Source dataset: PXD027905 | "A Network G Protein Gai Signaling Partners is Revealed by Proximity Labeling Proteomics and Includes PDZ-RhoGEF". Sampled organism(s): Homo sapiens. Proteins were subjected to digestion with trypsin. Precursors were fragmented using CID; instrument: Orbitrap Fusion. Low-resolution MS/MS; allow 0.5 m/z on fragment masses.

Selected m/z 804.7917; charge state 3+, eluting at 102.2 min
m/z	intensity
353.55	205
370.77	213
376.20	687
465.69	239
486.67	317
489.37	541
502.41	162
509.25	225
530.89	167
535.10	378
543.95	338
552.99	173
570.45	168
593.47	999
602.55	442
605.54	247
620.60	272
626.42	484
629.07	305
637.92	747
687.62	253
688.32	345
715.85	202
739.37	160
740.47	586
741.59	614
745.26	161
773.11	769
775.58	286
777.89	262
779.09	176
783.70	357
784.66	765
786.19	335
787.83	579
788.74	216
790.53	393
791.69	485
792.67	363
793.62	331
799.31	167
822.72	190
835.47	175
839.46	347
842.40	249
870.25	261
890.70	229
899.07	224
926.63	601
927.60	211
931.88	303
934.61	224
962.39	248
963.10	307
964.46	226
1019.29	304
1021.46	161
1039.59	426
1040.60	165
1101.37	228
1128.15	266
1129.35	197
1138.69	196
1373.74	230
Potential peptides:
1. (tmt)-NSASVQNSSVAVLSVNHIK(tmt): 99%
Modifications: a TMT 6/10/11-plex tag on the N-terminus and a TMT 6/10/11-plex tag on K19
Theoretical neutral mass: 2411.3538 Da
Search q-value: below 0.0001
Protein match: Ankyrin repeat domain-containing protein 17 (ANKRD17, O75179)
Labelled peaks: b(10)-H2O 2+ at 593.47 | b(11) 2+ or y(16) 3+ at 637.92 | y(1) at 376.20 | y(6) at 926.63 | y(4) at 740.47 | b(14) 2+ at 787.83 | y(2) at 489.37 | y(3) at 626.42 | b(10) 2+ at 602.55 | y(7) at 1039.59 | y(5) at 839.46 | b(5) at 688.32 | b(9)-H2O 2+ at 543.95 | b(18) 2+ at 1019.29 | b(12) 2+ at 687.62 | b(17) 2+ at 962.39 | y(9) 2+ at 605.54 | b(12) at 1373.74 | b(8) 2+ at 509.25 | y(4) 2+ at 370.77 | y(6) 13C at 927.60 | y(8) at 1138.69 | b(9) 2+ at 552.99 | y(7) 13C at 1040.60